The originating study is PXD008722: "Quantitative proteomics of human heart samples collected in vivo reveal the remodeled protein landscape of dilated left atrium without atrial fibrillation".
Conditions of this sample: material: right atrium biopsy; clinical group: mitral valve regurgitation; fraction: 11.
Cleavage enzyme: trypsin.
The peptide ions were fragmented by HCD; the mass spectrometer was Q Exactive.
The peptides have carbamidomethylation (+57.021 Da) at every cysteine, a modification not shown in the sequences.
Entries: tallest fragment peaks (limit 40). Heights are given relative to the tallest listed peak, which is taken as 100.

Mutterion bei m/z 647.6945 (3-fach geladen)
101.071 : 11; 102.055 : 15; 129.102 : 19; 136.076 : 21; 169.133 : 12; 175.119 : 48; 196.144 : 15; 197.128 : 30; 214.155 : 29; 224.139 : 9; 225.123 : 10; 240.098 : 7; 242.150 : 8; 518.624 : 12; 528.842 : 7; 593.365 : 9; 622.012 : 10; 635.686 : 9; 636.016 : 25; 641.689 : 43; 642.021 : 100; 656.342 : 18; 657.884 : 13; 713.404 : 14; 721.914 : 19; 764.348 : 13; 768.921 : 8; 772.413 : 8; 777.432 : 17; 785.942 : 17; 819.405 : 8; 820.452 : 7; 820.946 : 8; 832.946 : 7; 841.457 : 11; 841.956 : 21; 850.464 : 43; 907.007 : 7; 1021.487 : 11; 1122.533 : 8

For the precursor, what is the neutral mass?
Computed: 1940.062 Da. Method: (m/z − 1.00728) × 3.

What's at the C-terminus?
Arginine, symbol R.

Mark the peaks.
a1 at 101.07, immonium E at 102.06, int. VP-CO at 169.13, y1 at 175.12, int. VP at 197.13, a2 at 214.16, b2-H2O at 224.14, b2-NH3 at 225.12, b2 at 242.15, y8++ at 528.84, y9++ at 593.37, parent-H2O+++ at 641.69, parent-NH3+++ at 642.02, y10++ at 657.88, y11-NH3++ at 713.40, y11++ at 721.91, y12-NH3++ at 777.43, y12++ at 785.94, y13-H2O++ at 841.46, y13-NH3++ at 841.96, y13++ at 850.46, y14++ at 907.01

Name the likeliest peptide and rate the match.
QLEQQEEILRVPFRR
Confidence: 0.99
Next best: n/a

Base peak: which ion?
The ion parent-NH3+++ accounts for m/z 642.021: the whole peptide after loss of ammonia.